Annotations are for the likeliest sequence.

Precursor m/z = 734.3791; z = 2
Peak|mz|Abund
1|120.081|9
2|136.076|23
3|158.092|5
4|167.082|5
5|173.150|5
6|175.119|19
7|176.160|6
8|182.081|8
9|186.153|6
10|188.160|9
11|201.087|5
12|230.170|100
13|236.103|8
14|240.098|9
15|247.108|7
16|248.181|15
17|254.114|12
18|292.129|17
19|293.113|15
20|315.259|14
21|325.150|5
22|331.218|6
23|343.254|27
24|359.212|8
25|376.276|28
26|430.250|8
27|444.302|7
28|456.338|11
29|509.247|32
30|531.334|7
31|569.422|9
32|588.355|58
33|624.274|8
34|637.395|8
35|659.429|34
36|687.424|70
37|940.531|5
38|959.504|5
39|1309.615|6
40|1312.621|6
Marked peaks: 175.119 is y1 +R, 509.247 is y4 +GNY, 624.274 is y5 +D, 343.254 is b1 +(tmt)-L, 456.338 is b2 +I, 569.422 is b3 +L, 959.504 is b6 +C(cam)DD, 158.092 is y1-NH3, 315.259 is a1, 136.076 is Y immonium, 230.170 is tag ion
Peptide: (tmt)-LILC(cam)DDGNYR, probability 0.99
Formula: C60[13C]4H103N16[15N]O20S
Calculated mass: 1466.7391 Da
Mass error: +3.1 ppm
Intensity explained: 39%
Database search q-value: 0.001
Order not shown by the fragments: C4-D5, G7-Y9

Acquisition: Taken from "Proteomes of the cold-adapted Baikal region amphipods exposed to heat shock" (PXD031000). The sample: organism: Eulimnogammarus verrucosus; material: whole body; mixed conditions: heat shock (24.6 °C, 24 h), control 6 °C before and after exposition, pooled reference. The digest was prepared with trypsin. Tandem mass spectra were obtained on Q Exactive. The peak lists were processed by MaxQuant, which moves fragments of known charge to their 1+ m/z.